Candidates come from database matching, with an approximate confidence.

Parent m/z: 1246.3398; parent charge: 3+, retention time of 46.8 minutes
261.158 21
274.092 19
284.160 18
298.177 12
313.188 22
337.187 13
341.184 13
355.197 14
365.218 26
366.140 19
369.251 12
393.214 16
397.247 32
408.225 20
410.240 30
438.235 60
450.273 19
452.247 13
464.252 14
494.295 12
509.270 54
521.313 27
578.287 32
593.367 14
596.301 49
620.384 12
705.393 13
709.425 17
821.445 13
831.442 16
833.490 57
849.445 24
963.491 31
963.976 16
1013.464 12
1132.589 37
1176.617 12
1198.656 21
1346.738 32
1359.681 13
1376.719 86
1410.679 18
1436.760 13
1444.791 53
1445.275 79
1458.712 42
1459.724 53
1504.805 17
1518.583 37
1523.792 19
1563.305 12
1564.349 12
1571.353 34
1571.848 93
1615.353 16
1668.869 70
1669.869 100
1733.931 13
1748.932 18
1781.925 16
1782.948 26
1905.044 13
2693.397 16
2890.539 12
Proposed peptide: (+57.02)-SPPVASPGVPVPSLVSFSAGLTQKPFPSDGGVVLFNK (40%)
Precursor neutral mass: 3735.998 Da
Fragment matches:
y(2): 261.158
y(3): 408.225
y(4): 521.313
y(5): 620.384
y(8): 833.490
y(11): 1132.589
y(13): 1376.719
y(14): 1504.805
y(16): 1733.931
y(26)²⁺: 1346.738
y(28)²⁺: 1444.791
y(31)²⁺: 1571.353
b(4): 438.235
b(5): 509.270
b(6): 596.301
b(9): 849.445
y(13)-NH3: 1359.681
b(6)-H2O: 578.287
b(9)-H2O: 831.442
a(4): 410.240
int(VPS): 284.160
int(PSL): 298.177
int(GGVV): 313.188
int(SPGV): 341.184
int(PVAS): 355.197
int(PPVA): 365.218
int(GVVL): 369.251
int(VPSL): 397.247
int(PGVPV): 450.273
int(PPVAS): 452.247
int(PVPSL): 494.295
int(PVPSLV): 593.367
y(31)²⁺ 13C: 1571.848

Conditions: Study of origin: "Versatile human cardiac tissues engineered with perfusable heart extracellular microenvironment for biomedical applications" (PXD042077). The sample derives from Sus scrofa domesticus. Recorded for this sample: material: decellularized heart extracellular matrix hydrogel. enzyme=trypsin. Peptides were fragmented with HCD and the spectra were recorded on Q Exactive HF.